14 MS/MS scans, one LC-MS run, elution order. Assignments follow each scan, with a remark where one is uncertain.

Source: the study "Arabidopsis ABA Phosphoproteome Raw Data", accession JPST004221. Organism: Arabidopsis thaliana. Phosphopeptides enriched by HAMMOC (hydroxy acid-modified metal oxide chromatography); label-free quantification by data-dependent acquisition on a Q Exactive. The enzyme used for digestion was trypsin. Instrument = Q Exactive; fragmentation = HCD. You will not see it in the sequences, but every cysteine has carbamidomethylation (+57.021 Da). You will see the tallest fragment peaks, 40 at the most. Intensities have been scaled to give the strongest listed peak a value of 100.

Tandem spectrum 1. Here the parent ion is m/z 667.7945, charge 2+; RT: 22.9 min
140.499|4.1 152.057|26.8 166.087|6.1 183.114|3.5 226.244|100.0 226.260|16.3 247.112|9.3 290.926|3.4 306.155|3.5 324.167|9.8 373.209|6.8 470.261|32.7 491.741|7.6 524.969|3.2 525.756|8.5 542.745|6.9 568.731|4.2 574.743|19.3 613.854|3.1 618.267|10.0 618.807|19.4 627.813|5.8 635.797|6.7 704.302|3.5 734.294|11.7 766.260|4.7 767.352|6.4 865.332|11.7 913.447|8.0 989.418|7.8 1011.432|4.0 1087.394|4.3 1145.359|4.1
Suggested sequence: SVHGS(+79.97)AM(+15.99)VPPEK
Posterior probability: 0.90
Assignments: y3 373.209 | y4 470.261 | y9 1011.432 | y10²⁺ 574.743 | b3 324.167 | b7 766.260 | b8 865.332 | y9-H3PO4 913.447 | y10-H3PO4²⁺ 525.756 | y10-CH4SO²⁺ 542.745 | b3-H2O 306.155 | b8-H3PO4 767.352 | parent-H3PO4²⁺ 618.807 | parent-CH4SO²⁺ 635.797

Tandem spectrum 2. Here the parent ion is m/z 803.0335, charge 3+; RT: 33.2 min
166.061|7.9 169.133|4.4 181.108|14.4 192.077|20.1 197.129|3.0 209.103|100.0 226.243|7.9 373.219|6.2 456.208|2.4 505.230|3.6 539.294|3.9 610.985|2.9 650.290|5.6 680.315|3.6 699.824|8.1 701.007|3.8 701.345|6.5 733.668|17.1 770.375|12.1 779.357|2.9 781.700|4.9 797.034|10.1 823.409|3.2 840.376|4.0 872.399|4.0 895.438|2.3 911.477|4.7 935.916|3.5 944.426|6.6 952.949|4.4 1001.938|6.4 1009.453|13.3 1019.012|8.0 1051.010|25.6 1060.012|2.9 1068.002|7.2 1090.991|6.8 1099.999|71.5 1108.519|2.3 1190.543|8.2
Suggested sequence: AHPVDGSPATDGGHVPM(+15.99)KPS(+79.97)PTR
Posterior probability: 0.90
Assignments: y3 373.219 | y8 1009.453 | y8²⁺ 505.230 | y9 1108.519 | y12²⁺ 680.315 | y16²⁺ 872.399 | y18²⁺ 944.426 | y19²⁺ 1001.938 | y21²⁺ 1099.999 | y21³⁺ 733.668 | y22³⁺ 779.357 | b2 209.103 | b14²⁺ 650.290 | b15²⁺ 699.824 | y5-H3PO4 539.294 | y8-H3PO4 911.477 | y16-H3PO4²⁺ 823.409 | y18-H3PO4²⁺ 895.438 | y18-NH3²⁺ 935.916 | y19-H3PO4²⁺ 952.949 | y21-H3PO4²⁺ 1051.010 | y21-H2O²⁺ 1090.991 | b22-H3PO4²⁺ 1068.002 | a2 181.108 | parent-H3PO4³⁺ 770.375 | parent-CH4SO³⁺ 781.700 | parent-H2O³⁺ 797.034 | PV-CO internal 169.133 | PV internal 197.129 | PVDGS internal 456.208

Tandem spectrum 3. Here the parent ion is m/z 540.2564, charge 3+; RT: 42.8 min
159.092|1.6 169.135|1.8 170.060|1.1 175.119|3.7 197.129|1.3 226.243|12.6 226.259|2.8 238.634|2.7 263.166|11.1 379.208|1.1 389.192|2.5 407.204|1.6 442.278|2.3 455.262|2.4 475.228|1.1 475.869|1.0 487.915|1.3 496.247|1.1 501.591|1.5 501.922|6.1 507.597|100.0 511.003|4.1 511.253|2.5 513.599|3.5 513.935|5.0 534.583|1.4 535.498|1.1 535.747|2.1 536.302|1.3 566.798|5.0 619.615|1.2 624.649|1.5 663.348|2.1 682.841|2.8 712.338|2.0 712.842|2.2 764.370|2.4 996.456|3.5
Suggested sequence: RYSPPYYS(+79.97)PPRR
Posterior probability: 0.90
Assignments: y1 175.119 | y4²⁺ 263.166 | b3 407.204 | b6 764.370 | y11-H3PO4²⁺ 682.841 | b3-H2O 389.192 | b8-H3PO4 996.456 | a3 379.208 | parent-H3PO4³⁺ 507.597 | parent-NH3³⁺ 534.583

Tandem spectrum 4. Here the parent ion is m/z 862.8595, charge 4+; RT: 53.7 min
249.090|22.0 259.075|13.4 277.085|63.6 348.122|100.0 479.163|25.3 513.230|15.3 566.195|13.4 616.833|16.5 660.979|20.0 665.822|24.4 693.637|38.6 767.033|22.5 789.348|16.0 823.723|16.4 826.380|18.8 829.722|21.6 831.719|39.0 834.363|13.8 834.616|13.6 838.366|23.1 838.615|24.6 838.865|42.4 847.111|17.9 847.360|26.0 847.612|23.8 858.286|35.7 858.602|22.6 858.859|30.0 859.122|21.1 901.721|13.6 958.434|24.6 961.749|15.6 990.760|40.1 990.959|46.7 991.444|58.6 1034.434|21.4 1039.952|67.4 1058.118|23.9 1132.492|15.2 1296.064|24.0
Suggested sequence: M(+15.99)EAMSYEPETNAPSS(+79.97)PYHPAGNRT(+79.97)PERPR
Posterior probability: 0.75
Next best: M(+15.99)EAMSYEPETNAPS(+79.97)SPYHPAGNRT(+79.97)PERPR (0.15)
Assignments under the best match: y11²⁺ 665.822 | y17²⁺ 1039.952 | y17³⁺ 693.637 | y19²⁺ 1132.492 | y22²⁺ 1296.064 | y24³⁺ 961.749 | y25³⁺ 990.760 | y26³⁺ 1034.434 | y27³⁺ 1058.118 | b2 277.085 | b3 348.122 | b4 479.163 | b5 566.195 | y11-H3PO4²⁺ 616.833 | y17-H3PO4²⁺ 990.959 | b2-H2O 259.075 | a2 249.090 | parent-H3PO4⁴⁺ 838.366 | parent-NH3⁴⁺ 858.602 | PETNA internal 513.230 | parent-H3PO4⁴⁺ isotope 838.615 | parent-H3PO4⁴⁺ 2nd isotope 838.865 | parent-NH3⁴⁺ isotope 858.859

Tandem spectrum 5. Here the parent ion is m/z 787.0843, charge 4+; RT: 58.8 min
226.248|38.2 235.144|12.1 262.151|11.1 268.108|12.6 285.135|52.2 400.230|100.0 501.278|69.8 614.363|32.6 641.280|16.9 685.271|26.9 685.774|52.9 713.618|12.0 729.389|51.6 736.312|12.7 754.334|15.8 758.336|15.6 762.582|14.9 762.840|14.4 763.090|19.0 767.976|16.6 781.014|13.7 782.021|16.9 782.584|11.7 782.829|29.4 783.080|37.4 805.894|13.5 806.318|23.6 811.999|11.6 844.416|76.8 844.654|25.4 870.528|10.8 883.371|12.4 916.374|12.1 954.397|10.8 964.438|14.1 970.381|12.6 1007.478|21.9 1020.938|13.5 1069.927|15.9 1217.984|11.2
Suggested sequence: FHS(+79.97)MEKPQFDHQNSSGSNYDDLTPQR
Posterior probability: 0.30
Next best: FHSMEKPQFDHQNS(+79.97)SGSNYDDLTPQR (0.25); FHSMEKPQFDHQNSS(+79.97)GSNYDDLTPQR (0.20); FHSMEKPQFDHQNSSGS(+79.97)NYDDLTPQR (0.10)
Assignments under the best match: y3 400.230 | y4 501.278 | y5 614.363 | y6 729.389 | y7 844.416 | y8 1007.478 | y24³⁺ 954.397 | b2 285.135 | b18²⁺ 1069.927 | b18³⁺ 713.618 | b19³⁺ 767.976 | b20³⁺ 806.318 | b21³⁺ 844.654 | b18-H3PO4²⁺ 1020.938 | parent-H3PO4⁴⁺ 762.582 | parent-H2O⁴⁺ 782.584 | parent-NH3⁴⁺ 782.829 | parent-H3PO4⁴⁺ isotope 762.840 | parent-H3PO4⁴⁺ 2nd isotope 763.090 | parent-NH3⁴⁺ isotope 783.080

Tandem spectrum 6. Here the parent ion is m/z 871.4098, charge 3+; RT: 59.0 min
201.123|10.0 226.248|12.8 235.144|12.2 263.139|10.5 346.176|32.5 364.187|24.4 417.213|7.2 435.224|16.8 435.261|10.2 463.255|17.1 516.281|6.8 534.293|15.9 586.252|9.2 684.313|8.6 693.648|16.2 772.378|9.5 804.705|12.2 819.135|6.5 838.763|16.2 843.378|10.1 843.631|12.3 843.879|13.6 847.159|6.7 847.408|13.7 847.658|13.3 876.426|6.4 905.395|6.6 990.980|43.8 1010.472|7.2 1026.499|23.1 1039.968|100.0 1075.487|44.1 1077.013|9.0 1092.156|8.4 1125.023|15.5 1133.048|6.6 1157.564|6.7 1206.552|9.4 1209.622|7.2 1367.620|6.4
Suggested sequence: VTYVAPPRPPS(+79.97)PVHEGSEEGSSPR
Posterior probability: 0.90
Assignments: y9 905.395 | y11²⁺ 586.252 | y13 1367.620 | y13²⁺ 684.313 | y19²⁺ 1039.968 | y20²⁺ 1075.487 | y21²⁺ 1125.023 | y22²⁺ 1206.552 | y22³⁺ 804.705 | b2 201.123 | b3 364.187 | b4 463.255 | b5 534.293 | y20-H3PO4²⁺ 1026.499 | y22-H3PO4²⁺ 1157.564 | b3-H2O 346.176 | b5-H2O 516.281 | a4 435.261 | YV-CO internal 235.144 | YV internal 263.139 | TYVA internal 435.224

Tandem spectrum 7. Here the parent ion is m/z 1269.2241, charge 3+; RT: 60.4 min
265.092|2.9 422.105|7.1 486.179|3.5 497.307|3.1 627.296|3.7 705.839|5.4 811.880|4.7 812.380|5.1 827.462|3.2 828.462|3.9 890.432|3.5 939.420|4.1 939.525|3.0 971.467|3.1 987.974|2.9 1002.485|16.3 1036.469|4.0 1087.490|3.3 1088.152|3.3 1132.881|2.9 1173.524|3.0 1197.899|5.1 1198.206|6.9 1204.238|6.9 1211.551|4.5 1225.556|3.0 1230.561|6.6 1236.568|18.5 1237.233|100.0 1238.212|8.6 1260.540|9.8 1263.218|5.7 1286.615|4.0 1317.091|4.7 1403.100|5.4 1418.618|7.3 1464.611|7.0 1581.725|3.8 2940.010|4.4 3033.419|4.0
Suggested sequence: VDSSASPEVVSDLPPSS(+79.97)PKGS(+79.97)PDRHDPSTSSPSPSR
Posterior probability: 0.50
Next best: VDSSASPEVVSDLPPS(+79.97)SPKGS(+79.97)PDRHDPSTSSPSPSR (0.10)
Assignments under the best match: y10 1002.485 | y13²⁺ 705.839 | y15²⁺ 811.880 | y19²⁺ 1036.469 | y23²⁺ 1260.540 | y24²⁺ 1317.091 | b10 971.467 | b12 1173.524 | b13 1286.615 | y23-H3PO4²⁺ 1211.551 | parent-H3PO4³⁺ 1236.568 | parent-H2O³⁺ 1263.218 | PEVVSD internal 627.296 | y15²⁺ isotope 812.380

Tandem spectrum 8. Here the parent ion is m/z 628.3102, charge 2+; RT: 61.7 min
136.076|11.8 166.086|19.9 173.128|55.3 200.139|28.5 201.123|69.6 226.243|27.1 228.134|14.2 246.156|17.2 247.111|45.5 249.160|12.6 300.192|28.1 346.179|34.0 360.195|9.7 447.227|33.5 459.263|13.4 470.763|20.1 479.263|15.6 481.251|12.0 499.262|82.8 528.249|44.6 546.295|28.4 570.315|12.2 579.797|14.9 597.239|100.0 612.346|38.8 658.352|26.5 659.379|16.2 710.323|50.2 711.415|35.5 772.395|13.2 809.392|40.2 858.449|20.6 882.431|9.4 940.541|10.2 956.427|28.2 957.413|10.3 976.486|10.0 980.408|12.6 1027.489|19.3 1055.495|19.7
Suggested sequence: TVVM(+15.99)VLPSS(+79.97)AR
Posterior probability: 0.75
Next best: TVVM(+15.99)VLPS(+79.97)SAR (0.25)
Assignments under the best match: y2 246.156 | y5 597.239 | y6 710.323 | y7 809.392 | y8 956.427 | y9 1055.495 | y9²⁺ 528.249 | b2 201.123 | b3 300.192 | b4 447.227 | b5 546.295 | b6 659.379 | y5-H3PO4 499.262 | y6-H3PO4 612.346 | y7-H3PO4 711.415 | y8-H3PO4 858.449 | y9-H3PO4²⁺ 479.263 | a2 173.128 | VM(+15.99) internal 247.111 | VVM(+15.99) internal 346.179 | M(+15.99)VL internal 360.195 | VM(+15.99)VL internal 459.263

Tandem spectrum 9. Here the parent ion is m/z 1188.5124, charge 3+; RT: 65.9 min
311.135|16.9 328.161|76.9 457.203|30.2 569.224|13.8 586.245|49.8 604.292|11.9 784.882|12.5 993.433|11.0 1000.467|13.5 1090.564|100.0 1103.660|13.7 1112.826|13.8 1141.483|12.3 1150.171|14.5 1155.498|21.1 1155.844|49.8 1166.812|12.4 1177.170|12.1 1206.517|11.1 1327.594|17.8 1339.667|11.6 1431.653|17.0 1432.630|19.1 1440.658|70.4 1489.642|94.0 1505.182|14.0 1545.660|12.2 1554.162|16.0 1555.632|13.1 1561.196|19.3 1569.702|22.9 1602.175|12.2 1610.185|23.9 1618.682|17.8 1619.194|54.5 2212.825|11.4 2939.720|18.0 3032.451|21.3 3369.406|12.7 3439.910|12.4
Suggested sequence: NNVEEPEVEIES(+79.97)DSETDVEGHQGDKIEAQEK
Posterior probability: 0.75
Next best: NNVEEPEVEIESDS(+79.97)ETDVEGHQGDKIEAQEK (0.10)
Assignments under the best match: y5 604.292 | y12 1339.667 | y18²⁺ 1000.467 | y20²⁺ 1141.483 | y26²⁺ 1489.642 | y27²⁺ 1554.162 | y28²⁺ 1618.682 | b3 328.161 | b4 457.203 | b5 586.245 | y24-H3PO4²⁺ 1327.594 | y26-H3PO4²⁺ 1440.658 | y27-H3PO4²⁺ 1505.182 | y27-NH3²⁺ 1545.660 | y28-H3PO4²⁺ 1569.702 | y28-NH3²⁺ 1610.185 | b3-NH3 311.135 | b5-NH3 569.224 | parent-H3PO4³⁺ 1155.844 | y28²⁺ isotope 1619.194

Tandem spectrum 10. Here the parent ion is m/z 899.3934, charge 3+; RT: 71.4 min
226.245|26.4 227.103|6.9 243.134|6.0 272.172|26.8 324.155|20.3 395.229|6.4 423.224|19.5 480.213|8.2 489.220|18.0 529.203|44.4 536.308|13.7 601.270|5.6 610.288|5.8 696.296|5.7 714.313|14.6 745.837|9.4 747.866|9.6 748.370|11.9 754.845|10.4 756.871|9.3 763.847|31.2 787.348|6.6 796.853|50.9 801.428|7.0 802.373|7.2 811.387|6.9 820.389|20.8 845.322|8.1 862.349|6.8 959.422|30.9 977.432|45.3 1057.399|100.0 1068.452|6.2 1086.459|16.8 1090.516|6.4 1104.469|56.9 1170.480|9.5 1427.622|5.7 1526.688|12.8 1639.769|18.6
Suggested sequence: LEDKDGETSEPPEVIPDYENS(+79.97)PR
Posterior probability: 0.90
Assignments: y2 272.172 | y6 845.322 | y8 1057.399 | y8²⁺ 529.203 | y9 1170.480 | y13²⁺ 796.853 | b2 243.134 | b7 787.348 | b10 1104.469 | b11²⁺ 601.270 | b13 1427.622 | b13²⁺ 714.313 | b14 1526.688 | b14²⁺ 763.847 | b15 1639.769 | b15²⁺ 820.389 | y8-H3PO4 959.422 | y8-H3PO4²⁺ 480.213 | y13-H3PO4²⁺ 747.866 | b10-H2O 1086.459 | b14-H2O²⁺ 754.845 | b15-H2O²⁺ 811.387 | EP internal 227.103 | EPP internal 324.155 | PPEV internal 423.224 | PPEVI internal 536.308 | y13-H3PO4²⁺ isotope 748.370

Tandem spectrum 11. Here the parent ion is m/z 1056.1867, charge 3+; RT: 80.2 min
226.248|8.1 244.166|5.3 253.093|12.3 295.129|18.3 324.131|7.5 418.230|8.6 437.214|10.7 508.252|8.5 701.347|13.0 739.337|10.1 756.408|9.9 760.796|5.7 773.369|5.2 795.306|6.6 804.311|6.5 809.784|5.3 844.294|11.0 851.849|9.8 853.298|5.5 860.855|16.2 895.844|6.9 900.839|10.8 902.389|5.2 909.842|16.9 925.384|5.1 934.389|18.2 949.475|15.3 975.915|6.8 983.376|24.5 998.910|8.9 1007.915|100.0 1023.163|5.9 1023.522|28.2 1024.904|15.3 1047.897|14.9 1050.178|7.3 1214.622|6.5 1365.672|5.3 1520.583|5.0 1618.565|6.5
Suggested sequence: HDAIASGSPLPVQASGS(+79.97)PLSVQASKPADSSPK
Posterior probability: 0.65
Next best: HDAIASGSPLPVQAS(+79.97)GSPLSVQASKPADSSPK (0.20)
Assignments under the best match: y2 244.166 | y4 418.230 | y7 701.347 | y15²⁺ 756.408 | y28²⁺ 1365.672 | b2 253.093 | b3 324.131 | b4 437.214 | b5 508.252 | b8 739.337 | b10 949.475 | parent-H3PO4³⁺ 1023.522 | parent-H2O³⁺ 1050.178

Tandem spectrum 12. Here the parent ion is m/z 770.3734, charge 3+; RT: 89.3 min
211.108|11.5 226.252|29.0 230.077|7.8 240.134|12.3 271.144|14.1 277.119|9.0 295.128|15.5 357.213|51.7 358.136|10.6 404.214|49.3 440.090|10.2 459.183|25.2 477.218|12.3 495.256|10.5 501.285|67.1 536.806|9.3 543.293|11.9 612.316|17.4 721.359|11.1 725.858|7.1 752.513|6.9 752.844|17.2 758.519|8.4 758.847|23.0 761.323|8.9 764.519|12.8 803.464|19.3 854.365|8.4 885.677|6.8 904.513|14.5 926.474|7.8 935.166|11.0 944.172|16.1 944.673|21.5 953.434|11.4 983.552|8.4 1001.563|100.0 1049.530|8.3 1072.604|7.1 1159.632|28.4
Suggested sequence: DNQTPTQS(+79.97)VVSAPTSTLQNLK
Posterior probability: 0.55
Next best: DNQTPT(+79.97)QSVVSAPTSTLQNLK (0.35); DNQT(+79.97)PTQSVVSAPTSTLQNLK (0.05)
Assignments under the best match: y7 803.464 | y8 904.513 | y9 1001.563 | y9²⁺ 501.285 | y10 1072.604 | y10²⁺ 536.806 | y11 1159.632 | b2 230.077 | b3 358.136 | b4 459.183 | y3-NH3 357.213 | y9-H2O 983.552 | b8-H3PO4 854.365 | b9-H3PO4 953.434

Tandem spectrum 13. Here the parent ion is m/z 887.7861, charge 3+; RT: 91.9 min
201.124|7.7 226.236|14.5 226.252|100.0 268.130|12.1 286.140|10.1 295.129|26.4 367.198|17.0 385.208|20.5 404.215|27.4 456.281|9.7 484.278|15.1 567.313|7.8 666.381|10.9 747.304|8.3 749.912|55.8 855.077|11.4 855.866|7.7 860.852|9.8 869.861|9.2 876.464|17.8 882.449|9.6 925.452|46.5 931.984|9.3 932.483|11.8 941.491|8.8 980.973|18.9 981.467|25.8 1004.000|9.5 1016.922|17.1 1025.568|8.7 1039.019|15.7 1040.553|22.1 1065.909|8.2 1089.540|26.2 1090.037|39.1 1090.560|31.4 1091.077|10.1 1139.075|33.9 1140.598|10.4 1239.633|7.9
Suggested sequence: SPTVVTVQPSS(+79.97)PRFPISTPTAGAQR
Posterior probability: 0.75
Assignments: y14²⁺ 749.912 | y17²⁺ 925.452 | y19²⁺ 1039.019 | y20²⁺ 1089.540 | y21²⁺ 1139.075 | b3 286.140 | b4 385.208 | b5 484.278 | y17-H3PO4²⁺ 876.464 | y18-NH3²⁺ 980.973 | y20-H3PO4²⁺ 1040.553 | b3-H2O 268.130 | b4-H2O 367.198 | b6-H2O 567.313 | b7-H2O 666.381 | a5 456.281 | TV internal 201.124 | y18-NH3²⁺ isotope 981.467 | y20²⁺ isotope 1090.037

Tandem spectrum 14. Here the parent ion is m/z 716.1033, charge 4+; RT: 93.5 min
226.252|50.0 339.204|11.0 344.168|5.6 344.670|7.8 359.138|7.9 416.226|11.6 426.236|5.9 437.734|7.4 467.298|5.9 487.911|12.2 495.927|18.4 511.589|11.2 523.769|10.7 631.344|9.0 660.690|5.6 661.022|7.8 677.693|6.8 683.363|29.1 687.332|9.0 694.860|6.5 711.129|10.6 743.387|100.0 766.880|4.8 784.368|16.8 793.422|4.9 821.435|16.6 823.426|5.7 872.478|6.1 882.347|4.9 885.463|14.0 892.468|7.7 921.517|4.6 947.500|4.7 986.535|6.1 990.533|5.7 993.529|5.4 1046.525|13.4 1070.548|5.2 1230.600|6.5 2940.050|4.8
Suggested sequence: S(+79.97)MSAPSLQPLQGVPSGGLQSSEVKPSGR
Posterior probability: 0.40
Next best: SMS(+79.97)APSLQPLQGVPSGGLQSSEVKPSGR (0.30); SMSAPS(+79.97)LQPLQGVPSGGLQSSEVKPSGR (0.20)
Assignments under the best match: y4 416.226 | y14²⁺ 694.860 | y15²⁺ 743.387 | y15³⁺ 495.927 | y17²⁺ 821.435 | y18²⁺ 885.463 | y20²⁺ 990.533 | y20³⁺ 660.690 | b8 882.347 | b4-H3PO4 359.138 | b8-H3PO4 784.368 | LQP internal 339.204 | PSLQ internal 426.236 | y20³⁺ isotope 661.022